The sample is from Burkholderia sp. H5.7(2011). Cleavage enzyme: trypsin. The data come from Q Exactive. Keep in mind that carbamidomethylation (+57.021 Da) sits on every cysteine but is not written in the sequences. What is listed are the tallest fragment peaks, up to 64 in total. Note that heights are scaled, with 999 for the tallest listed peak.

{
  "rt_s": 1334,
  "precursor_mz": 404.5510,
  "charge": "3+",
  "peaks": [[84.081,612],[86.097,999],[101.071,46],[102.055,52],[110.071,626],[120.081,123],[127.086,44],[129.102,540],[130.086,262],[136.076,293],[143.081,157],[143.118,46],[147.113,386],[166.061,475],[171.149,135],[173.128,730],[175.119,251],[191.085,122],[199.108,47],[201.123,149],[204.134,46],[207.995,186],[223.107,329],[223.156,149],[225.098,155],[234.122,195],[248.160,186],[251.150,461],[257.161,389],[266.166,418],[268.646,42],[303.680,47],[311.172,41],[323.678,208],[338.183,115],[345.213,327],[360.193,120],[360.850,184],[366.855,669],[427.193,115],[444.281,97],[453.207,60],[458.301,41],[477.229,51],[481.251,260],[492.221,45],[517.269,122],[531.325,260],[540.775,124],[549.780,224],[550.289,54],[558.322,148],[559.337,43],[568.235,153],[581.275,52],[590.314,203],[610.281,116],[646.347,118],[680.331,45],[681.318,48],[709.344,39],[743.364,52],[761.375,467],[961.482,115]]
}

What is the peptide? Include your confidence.
IHSIDDERVK (confidence 99%)

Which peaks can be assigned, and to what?
84.08 = K-NH3 immonium | 86.10 = L/I immonium | 102.06 = E immonium | 110.07 = H immonium | 129.10 = y1-H2O | 130.09 = y1-NH3 | 147.11 = y1 | 173.13 = int(SI-CO) | 201.12 = int(SI) | 223.16 = a2 | 225.10 = int(HS) | 251.15 = b2 | 257.16 = y4-H2O++ | 266.17 = y4++ | 323.68 = y5++ | 338.18 = b3 | 366.86 = y9+++ | 453.21 = int(HSID) | 481.25 = y8++ | 531.33 = y4 | 540.78 = y9-H2O++ | 549.78 = y9++ | 646.35 = y5 | 681.32 = b6 | 743.36 = y6-H2O | 761.38 = y6 | 961.48 = y8